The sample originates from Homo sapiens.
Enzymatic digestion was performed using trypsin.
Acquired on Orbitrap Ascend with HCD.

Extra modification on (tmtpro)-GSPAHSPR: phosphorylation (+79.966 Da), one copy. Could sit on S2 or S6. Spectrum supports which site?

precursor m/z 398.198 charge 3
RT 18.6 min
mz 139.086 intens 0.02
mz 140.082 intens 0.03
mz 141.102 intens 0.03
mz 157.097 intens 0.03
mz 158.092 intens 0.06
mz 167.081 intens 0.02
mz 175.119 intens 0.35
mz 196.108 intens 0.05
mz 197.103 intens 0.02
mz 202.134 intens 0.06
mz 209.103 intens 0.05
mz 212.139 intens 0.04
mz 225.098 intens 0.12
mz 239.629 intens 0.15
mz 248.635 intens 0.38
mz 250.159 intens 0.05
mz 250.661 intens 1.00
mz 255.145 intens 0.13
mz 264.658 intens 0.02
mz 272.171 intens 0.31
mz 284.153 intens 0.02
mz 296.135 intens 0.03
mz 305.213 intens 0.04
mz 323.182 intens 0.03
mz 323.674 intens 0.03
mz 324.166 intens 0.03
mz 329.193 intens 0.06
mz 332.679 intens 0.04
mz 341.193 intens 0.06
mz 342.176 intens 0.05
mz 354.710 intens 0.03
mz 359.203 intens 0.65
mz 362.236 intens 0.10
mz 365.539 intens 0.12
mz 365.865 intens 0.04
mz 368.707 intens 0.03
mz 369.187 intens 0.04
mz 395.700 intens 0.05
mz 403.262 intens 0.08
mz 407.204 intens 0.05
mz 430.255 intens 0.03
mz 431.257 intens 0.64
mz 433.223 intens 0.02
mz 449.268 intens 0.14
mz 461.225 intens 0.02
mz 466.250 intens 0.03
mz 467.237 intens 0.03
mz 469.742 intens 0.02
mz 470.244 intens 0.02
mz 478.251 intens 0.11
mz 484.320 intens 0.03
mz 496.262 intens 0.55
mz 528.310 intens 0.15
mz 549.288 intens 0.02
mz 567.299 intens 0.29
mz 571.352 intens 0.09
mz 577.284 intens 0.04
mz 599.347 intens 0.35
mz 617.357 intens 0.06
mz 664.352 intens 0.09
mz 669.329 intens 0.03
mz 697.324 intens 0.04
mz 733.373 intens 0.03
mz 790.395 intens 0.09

site: S2 | peptide: (tmtpro)-GS(ph)PAHSPR. y4^2 at 248.635, y3 at 359.203 and y4 at 496.262 can be matched with the modification on S2, but not with it on S6.

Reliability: firm
Ion assignments:
175.12  y1
272.17  y2
359.20  y3
496.26  y4
248.64  y4^2
567.30  y5
284.15  y5^2
664.35  y6
332.68  y6^2
362.24  b1
697.32  b4
158.09  y1-17
255.15  y2-17
341.19  y3-18
342.18  y3-17
478.25  y4-18
239.63  y4-18^2
549.29  y5-18
323.67  y6-18^2
324.17  y6-17^2
733.37  y7-98
431.26  b2-98
528.31  b3-98
599.35  b4-98
368.71  b5-98^2
669.33  a4
365.54  precursor-98^3
197.10  internal-HS-28
209.10  internal-AH
225.10  internal-HS
296.14  internal-AHS
305.21  cleaved tag